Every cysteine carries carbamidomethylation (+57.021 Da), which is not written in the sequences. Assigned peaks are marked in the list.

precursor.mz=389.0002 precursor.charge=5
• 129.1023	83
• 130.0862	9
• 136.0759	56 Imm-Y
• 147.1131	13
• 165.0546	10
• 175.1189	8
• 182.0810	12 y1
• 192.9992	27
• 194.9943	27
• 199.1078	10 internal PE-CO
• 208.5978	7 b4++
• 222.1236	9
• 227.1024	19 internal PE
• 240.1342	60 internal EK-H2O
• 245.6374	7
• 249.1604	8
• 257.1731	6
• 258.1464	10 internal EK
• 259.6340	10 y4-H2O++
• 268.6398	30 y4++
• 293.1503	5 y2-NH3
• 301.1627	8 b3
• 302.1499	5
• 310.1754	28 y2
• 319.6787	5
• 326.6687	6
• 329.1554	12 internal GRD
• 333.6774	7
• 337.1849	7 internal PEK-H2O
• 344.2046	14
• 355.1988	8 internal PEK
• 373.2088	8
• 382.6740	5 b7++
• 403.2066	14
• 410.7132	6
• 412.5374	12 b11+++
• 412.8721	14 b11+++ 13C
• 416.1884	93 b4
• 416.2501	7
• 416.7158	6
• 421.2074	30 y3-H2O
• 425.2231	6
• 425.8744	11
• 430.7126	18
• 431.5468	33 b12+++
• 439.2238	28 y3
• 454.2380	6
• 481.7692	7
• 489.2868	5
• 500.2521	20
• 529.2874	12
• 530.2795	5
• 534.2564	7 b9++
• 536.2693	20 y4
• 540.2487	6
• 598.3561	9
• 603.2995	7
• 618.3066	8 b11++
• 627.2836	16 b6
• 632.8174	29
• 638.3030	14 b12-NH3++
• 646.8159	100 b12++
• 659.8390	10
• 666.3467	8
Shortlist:
- SGRDPNHFRPAGLPEKY [99%]
PTMs: none | Elemental formula: C86H129N27O25 | Theoretical neutral mass: 1939.9653 Da | Error: -0.3 ppm | Order not fixed by the main ion series: S1-R3, P5-N6, F8-R9, P10-A11

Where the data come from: The sample comes from Homo sapiens. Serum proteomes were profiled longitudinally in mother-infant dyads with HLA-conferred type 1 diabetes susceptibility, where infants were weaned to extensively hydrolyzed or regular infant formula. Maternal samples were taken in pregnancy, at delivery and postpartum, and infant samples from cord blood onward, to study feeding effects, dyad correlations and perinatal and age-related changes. The digestion used trypsin. Recorded with HCD fragmentation (instrument: Q Exactive HF).